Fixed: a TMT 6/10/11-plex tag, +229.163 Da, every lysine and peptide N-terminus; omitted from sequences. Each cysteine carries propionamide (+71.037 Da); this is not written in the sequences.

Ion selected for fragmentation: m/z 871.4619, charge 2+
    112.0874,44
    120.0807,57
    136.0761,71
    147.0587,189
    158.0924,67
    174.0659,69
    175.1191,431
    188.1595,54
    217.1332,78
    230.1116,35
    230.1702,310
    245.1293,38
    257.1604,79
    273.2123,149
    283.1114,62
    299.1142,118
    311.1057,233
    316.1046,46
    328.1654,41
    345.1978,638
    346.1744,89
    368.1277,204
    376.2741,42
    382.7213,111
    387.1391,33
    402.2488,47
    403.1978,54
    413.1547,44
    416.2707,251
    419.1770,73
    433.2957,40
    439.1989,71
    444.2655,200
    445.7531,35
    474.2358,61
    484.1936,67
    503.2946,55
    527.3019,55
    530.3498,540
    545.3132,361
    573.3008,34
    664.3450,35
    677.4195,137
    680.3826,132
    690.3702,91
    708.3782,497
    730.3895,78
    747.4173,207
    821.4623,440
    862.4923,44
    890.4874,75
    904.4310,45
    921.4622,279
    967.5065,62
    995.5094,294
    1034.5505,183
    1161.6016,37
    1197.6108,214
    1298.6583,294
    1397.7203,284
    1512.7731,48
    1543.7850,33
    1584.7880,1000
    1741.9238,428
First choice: DVTYICPFTGAVR
ID confidence: very strong, 99%
Could also be: none found
Modified residues: only the fixed ones | Chemical formula: C76[13C]4H125N18[15N]O22S | Calculated mass: 1740.9072 Da | Backbone bonds with an ion: 9 of 12 | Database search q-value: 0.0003 | Protein match: Phosphatidylinositol-3,5-bisphosphate 3-phosphatase MTMR2 (Mtmr2, Q9Z2D1) | Protein's organism: Mus musculus | Precursor neutral mass: 1740.909 Da | Stretches of unproven order: P7-F8, G10-V12
Annotated peaks:
mz,ion
345.1978,b1
708.3782,b4
821.4623,b5
175.1191,y1
1741.9238,precursor
545.3132,b3
230.1702,intact tag
1298.6583,y11
995.5094,b6
921.4622,y8
416.2707,a2
1197.6108,y10
747.4173,y7
444.2655,b2
1034.5505,y9
680.3826,a4
690.3702,b4-18
346.1744,internal-PFT
257.1604,y2-17
217.1332,internal-PF-28
730.3895,y7-17
419.1770,internal-CPF
136.0761,immonium Y
158.0924,y1-17
474.2358,internal-PFTGA
120.0807,immonium F
527.3019,b3-18
503.2946,y5
403.1978,internal-PFTG
402.2488,y4
904.4310,y8-17
112.0874,immonium R-17
328.1654,internal-PFT-18
245.1293,internal-PF
573.3008,internal-PFTGAV

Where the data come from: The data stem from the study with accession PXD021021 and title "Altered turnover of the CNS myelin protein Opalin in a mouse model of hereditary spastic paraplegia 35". The sample comes from Mus musculus. Conditions of this sample: material: brain myelin; mixed conditions: wild type and FA2H knockout at 6, 13 and 17 months. Digested with trypsin. The mass spectrometer was LTQ Orbitrap Velos. The peak lists were processed by MaxQuant, which moves fragments of known charge to their 1+ m/z.